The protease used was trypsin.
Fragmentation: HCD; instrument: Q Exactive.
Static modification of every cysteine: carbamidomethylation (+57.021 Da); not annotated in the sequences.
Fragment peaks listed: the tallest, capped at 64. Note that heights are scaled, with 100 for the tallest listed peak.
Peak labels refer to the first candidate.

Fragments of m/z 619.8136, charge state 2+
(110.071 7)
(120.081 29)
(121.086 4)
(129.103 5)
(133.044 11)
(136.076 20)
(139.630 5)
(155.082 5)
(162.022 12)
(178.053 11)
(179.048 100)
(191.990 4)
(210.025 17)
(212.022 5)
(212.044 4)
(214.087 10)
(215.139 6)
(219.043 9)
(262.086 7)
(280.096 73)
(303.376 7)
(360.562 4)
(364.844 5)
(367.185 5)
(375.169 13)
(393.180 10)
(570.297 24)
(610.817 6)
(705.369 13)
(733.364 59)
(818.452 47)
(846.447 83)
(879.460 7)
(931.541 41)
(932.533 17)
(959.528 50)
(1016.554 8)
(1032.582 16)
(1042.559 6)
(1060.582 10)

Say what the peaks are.
179.05 -> y1 +C | 280.10 -> y2 +T | 393.18 -> y3 +L | 570.30 -> b5 | 733.36 -> b6 +Y | 367.19 -> b6^2 | 846.45 -> b7 +I | 959.53 -> b8 +L | 1060.58 -> b9 +T | 262.09 -> y2-18 | 375.17 -> y3-18 | 1042.56 -> b9-18 | 705.37 -> a6 | 818.45 -> a7 | 931.54 -> a8 | 1032.58 -> a9 | 215.14 -> internal LT | 133.04 -> imm. C(cam) | 136.08 -> imm. Y

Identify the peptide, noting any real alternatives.
RVENAYILTC
Estimated probability: 0.99

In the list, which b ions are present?
b5, b6, b7, b8 and b9.

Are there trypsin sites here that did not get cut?
The count is 1, after R1.

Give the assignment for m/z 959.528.
The ion observed at m/z 959.528 is b8. It represents the first 8 residues (RVENAYIL), charge 1+.

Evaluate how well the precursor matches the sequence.
m/z (calc) = 619.8135; error = +0.1 ppm.